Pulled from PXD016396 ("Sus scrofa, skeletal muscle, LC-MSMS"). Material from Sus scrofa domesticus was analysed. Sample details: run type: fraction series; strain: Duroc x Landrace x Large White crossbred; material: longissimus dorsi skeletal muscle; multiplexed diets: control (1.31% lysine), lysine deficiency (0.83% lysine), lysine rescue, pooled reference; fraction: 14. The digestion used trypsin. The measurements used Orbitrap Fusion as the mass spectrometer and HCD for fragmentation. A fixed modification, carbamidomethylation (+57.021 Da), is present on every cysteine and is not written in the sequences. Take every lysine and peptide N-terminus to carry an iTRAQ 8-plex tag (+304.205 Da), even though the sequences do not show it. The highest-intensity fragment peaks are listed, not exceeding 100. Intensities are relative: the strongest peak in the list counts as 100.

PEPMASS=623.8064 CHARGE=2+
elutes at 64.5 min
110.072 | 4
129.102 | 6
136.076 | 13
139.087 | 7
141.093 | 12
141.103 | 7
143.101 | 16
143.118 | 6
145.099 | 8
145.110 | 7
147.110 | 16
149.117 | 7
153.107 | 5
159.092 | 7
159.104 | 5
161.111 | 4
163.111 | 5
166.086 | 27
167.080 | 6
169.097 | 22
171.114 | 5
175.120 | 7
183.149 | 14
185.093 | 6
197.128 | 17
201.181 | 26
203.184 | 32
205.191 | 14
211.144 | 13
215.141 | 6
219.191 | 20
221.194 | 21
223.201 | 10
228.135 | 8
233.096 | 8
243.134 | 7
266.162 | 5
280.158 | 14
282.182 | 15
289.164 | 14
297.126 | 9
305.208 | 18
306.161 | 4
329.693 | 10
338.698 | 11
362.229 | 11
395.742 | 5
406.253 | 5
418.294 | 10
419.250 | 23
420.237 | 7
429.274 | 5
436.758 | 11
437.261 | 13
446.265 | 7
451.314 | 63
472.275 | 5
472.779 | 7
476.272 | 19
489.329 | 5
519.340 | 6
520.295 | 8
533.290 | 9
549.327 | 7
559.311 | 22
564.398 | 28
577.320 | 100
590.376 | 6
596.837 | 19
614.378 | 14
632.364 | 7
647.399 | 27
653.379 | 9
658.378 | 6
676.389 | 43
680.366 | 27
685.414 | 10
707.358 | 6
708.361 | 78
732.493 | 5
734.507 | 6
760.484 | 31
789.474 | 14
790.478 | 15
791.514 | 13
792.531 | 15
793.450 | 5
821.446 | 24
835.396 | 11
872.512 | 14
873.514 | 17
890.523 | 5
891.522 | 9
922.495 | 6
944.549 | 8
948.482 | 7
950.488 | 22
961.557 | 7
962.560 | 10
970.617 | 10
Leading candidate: NTGMIEMF
ID confidence: firm, 99%
Chemical formula: C47[13C]7H87N12[15N]O16S2
Monoisotopic mass: 1245.6040 Da
Error: -4.6 ppm
Intensity explained: 26%
Backbone bonds with an ion: 7 of 7
Specificity: one end was not made by the enzyme
Identified fragments: 166.086 y1; 297.126 y2; 419.250 b1; 520.295 b2; 577.320 b3; 708.361 b4; 821.446 b5; 950.488 b6; 559.311 b3-H2O; 549.327 a3; 680.366 a4; 793.450 a5; 922.495 a6